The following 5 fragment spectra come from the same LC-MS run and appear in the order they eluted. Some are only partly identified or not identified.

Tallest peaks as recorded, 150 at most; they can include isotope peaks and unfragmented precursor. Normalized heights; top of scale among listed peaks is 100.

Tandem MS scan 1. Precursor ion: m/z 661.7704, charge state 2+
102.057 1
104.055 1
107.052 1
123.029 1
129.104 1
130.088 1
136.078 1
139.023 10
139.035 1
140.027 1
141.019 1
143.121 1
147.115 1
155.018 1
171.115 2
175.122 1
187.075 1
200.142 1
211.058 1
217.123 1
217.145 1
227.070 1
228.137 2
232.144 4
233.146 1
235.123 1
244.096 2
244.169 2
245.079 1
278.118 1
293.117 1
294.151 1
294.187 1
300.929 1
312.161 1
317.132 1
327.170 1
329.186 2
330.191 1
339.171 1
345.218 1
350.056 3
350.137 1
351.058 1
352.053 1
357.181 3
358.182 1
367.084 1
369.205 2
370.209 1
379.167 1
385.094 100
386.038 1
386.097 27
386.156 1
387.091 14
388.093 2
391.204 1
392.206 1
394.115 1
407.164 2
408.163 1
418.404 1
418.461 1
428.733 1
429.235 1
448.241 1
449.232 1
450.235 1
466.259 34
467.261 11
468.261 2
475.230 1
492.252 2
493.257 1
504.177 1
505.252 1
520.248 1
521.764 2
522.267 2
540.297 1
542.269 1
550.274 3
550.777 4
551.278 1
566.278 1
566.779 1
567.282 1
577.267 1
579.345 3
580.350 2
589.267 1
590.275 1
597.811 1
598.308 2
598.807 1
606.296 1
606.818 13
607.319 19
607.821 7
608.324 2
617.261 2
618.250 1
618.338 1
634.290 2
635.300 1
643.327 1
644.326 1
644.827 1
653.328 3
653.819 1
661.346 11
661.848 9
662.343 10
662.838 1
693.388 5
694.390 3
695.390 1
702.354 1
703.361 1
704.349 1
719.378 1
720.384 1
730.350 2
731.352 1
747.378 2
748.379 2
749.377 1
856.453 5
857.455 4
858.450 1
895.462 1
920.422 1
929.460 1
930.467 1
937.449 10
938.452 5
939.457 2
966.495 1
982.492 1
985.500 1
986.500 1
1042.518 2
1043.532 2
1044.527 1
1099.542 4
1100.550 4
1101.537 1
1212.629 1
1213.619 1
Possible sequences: unidentified

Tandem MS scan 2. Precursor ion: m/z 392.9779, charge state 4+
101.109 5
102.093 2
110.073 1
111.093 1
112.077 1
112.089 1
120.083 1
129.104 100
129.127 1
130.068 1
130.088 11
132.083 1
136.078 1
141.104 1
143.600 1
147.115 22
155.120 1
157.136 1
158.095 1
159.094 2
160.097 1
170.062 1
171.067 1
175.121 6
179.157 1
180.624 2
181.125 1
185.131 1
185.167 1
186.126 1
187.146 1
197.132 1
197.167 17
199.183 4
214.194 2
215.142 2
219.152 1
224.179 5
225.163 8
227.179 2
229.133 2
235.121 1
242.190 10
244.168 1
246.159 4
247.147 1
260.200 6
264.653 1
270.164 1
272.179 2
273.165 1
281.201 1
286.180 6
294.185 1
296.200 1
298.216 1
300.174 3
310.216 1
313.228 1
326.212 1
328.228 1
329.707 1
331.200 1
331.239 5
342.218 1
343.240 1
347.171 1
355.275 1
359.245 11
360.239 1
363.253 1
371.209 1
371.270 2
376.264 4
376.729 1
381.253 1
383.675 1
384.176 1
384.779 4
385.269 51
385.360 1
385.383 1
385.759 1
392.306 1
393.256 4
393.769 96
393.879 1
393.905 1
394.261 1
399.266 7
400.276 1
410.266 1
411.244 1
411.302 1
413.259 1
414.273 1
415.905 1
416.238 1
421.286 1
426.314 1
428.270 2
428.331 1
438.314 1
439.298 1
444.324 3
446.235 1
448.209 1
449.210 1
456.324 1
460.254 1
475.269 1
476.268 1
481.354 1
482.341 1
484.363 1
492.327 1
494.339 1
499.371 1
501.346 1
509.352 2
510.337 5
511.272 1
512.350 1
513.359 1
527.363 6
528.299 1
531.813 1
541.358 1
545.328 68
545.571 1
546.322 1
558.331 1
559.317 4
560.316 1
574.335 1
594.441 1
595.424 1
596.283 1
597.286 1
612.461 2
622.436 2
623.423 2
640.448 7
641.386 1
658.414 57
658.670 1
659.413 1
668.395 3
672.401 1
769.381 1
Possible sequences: unknown

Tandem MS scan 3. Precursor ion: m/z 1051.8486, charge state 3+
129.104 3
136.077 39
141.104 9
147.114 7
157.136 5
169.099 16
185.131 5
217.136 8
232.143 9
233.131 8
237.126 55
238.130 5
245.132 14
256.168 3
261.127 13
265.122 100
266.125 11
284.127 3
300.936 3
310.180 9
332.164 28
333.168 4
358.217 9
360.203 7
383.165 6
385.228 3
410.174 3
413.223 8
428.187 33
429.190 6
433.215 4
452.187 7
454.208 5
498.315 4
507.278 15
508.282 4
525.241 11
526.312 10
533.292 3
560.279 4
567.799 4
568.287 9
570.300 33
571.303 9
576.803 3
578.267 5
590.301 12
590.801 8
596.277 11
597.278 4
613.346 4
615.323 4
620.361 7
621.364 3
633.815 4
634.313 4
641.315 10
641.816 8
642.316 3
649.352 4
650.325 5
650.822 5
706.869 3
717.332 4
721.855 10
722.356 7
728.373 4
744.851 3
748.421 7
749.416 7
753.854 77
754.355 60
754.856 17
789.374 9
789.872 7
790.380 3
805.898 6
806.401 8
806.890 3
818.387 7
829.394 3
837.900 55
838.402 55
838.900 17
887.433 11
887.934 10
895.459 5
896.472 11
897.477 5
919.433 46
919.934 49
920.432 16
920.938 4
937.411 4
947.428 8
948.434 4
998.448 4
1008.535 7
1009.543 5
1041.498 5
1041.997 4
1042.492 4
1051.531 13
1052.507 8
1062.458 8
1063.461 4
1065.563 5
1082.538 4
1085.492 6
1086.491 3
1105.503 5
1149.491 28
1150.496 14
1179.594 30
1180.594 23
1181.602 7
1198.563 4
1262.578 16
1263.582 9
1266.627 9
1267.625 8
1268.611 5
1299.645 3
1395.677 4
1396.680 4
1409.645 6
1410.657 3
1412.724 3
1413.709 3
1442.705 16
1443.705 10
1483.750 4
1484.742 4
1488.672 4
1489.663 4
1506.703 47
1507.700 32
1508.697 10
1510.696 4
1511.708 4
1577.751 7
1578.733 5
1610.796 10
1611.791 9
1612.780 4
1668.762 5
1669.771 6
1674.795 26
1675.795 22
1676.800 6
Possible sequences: no reliable match

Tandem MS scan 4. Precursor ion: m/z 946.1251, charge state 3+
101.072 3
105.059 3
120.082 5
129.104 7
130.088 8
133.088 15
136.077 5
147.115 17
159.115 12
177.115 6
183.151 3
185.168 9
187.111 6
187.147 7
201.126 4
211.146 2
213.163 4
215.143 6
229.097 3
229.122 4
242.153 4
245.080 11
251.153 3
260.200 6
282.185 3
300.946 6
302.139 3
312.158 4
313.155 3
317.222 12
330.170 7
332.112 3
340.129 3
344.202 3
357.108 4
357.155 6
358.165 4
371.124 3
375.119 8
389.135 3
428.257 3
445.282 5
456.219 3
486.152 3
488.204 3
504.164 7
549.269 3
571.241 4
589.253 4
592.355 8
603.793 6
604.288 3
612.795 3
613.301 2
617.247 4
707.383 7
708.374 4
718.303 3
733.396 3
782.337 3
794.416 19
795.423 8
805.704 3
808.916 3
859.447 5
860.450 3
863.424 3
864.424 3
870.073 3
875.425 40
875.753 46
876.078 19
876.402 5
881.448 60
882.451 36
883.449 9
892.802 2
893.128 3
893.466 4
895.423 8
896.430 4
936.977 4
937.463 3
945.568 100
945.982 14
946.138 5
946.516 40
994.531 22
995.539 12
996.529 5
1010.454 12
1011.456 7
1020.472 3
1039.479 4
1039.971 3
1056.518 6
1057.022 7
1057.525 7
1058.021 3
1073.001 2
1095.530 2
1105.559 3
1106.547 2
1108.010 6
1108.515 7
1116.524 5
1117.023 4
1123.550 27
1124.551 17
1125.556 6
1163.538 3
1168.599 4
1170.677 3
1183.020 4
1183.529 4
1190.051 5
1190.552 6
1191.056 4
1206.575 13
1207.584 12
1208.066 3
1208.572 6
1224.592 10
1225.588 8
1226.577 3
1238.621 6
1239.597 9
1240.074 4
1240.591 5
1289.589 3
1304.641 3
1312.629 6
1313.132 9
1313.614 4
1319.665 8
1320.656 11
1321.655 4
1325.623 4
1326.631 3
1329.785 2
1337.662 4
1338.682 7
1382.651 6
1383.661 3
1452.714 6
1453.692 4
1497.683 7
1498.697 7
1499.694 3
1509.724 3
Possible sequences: unknown

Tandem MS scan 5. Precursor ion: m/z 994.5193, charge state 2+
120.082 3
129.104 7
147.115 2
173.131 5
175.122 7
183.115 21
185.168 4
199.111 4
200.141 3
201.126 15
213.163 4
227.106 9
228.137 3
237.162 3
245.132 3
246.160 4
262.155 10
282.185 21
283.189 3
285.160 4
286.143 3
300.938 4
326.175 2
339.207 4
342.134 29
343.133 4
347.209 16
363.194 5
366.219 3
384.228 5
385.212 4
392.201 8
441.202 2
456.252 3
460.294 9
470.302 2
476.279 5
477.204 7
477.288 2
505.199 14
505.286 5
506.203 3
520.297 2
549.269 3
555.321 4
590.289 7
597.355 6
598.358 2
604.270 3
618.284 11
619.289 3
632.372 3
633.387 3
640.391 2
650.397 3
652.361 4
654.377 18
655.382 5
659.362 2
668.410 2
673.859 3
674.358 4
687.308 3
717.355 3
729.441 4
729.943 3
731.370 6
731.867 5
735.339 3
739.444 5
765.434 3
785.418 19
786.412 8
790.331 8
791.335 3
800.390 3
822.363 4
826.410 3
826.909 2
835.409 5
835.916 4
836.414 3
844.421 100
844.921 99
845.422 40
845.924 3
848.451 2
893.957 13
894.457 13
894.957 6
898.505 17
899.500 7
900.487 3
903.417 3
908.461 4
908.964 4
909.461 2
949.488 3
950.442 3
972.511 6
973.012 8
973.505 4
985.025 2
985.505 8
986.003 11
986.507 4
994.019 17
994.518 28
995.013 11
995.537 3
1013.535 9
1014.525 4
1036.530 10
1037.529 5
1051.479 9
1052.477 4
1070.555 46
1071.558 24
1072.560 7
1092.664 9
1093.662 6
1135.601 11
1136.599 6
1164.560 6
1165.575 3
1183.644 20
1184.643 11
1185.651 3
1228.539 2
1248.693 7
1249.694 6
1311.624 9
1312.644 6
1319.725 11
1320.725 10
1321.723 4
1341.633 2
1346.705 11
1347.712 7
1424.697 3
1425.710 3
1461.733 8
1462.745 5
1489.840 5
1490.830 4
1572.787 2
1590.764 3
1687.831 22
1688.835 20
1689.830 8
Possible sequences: not identified

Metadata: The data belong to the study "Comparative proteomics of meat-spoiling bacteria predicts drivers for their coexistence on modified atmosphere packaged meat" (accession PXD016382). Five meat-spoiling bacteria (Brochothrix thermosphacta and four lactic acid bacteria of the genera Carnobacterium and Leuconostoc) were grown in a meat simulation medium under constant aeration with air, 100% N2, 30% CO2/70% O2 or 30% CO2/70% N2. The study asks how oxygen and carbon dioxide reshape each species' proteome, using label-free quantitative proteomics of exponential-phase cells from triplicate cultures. Sample details: material: bacterial cells; medium: meat simulation medium; time: exponential growth phase. enzyme=trypsin. The peptide ions were fragmented by HCD; the mass spectrometer was Q Exactive HF-X.